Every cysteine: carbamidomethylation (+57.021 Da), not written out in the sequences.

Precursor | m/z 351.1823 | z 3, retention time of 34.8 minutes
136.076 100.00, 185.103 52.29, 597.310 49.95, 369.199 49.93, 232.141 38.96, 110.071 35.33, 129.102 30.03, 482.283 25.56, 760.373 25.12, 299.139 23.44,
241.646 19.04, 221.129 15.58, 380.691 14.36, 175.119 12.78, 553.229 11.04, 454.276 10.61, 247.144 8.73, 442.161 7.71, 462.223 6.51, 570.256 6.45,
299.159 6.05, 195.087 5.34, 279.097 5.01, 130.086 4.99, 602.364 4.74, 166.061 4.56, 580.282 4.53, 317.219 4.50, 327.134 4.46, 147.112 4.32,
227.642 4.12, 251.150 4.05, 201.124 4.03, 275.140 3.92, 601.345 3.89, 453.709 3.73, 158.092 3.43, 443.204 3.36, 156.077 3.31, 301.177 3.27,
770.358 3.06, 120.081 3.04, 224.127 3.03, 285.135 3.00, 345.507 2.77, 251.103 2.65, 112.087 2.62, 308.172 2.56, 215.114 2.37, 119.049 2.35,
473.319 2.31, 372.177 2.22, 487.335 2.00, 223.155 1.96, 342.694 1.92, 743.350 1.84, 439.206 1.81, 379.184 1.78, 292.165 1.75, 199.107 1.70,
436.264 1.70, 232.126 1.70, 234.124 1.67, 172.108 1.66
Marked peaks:
y1 175.119
y2 232.141
y3 369.199
y3^2 185.103
y4 482.283
y4^2 241.646
y5 597.310
y5^2 299.159
y6 760.373
y6^2 380.691
y7^2 462.223
b2 292.165
b4 570.256
y1-NH3 158.092
y2-NH3 215.114
y5-NH3 580.282
y6-NH3 743.350
y6-NH3^2 372.177
y7-NH3^2 453.709
b2-NH3 275.140
b4-NH3 553.229
prec-NH3^3 345.507
internal-HG 195.087
internal-IH-CO 223.155
internal-YD-CO 251.103
internal-IH 251.150
internal-YD 279.097
internal-YY-CO 299.139
internal-IHG 308.172
internal-YY 327.134
internal-YYD 442.161
imm. H 110.071
imm. R-NH3 112.087
imm. Y 136.076
Best candidate: KYYDIHGR
Confidence: very high, 99%
Modified residues: none
Chemical formula: C48H70N14O13
Monoisotopic mass: 1050.5247 Da
Mass error: +0.4 ppm
Matched intensity: 79%
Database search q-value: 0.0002
Order taken from the database: none

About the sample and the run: enzyme=trypsin. MS instrument: Orbitrap Exploris 480 | fragmentation: HCD.